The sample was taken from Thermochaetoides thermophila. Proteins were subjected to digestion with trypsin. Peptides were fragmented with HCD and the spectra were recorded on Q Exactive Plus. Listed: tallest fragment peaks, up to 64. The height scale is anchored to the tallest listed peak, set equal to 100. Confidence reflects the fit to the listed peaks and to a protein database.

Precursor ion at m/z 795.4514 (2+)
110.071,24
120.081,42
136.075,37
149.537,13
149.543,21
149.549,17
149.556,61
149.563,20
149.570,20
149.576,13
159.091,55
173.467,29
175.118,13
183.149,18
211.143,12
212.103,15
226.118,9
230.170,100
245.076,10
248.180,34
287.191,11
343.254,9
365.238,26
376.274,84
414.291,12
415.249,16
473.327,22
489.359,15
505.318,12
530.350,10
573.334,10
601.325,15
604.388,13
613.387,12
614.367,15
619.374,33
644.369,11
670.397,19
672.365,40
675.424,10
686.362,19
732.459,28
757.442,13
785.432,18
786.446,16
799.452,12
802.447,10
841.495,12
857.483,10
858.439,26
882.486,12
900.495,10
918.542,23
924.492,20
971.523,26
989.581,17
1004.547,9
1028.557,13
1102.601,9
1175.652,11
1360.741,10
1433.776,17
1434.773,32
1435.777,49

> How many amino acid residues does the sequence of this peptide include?
It contains 9 residues.

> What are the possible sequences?
(+229.16)-GQWAWLGWK(+229.16) [high]

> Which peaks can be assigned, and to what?
| m/z | ion |
|---|---|
| 230.170 | cleaved tag |
| 376.274 | y1 |
| 159.091 | Imm-W |
| 672.365 | b4 |
| 619.374 | y3 |
| 732.459 | y4 |
| 971.523 | b6 |
| 858.439 | b5 |
| 918.542 | y5 |
| 989.581 | y6 |
| 415.249 | b2 |
| 786.446 | precursor-H2O(2+) |
| 601.325 | b3 |
| 1028.557 | b7 |
| 644.369 | a4 |
| 1175.652 | y7 |
| 287.191 | b1 |
| 573.334 | a3 |

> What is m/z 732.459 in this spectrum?
m/z 732.459 is labelled y4, which refers to the last 4 residues (LGWK), charge 1+.

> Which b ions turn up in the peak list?
b1, b2, b3, b4, b5, b6 and b7.

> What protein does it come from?
Ecp2 effector protein domain-containing protein (CTHT_0072670, G0SFZ2, Chaetomium thermophilum), residues 175 to 183.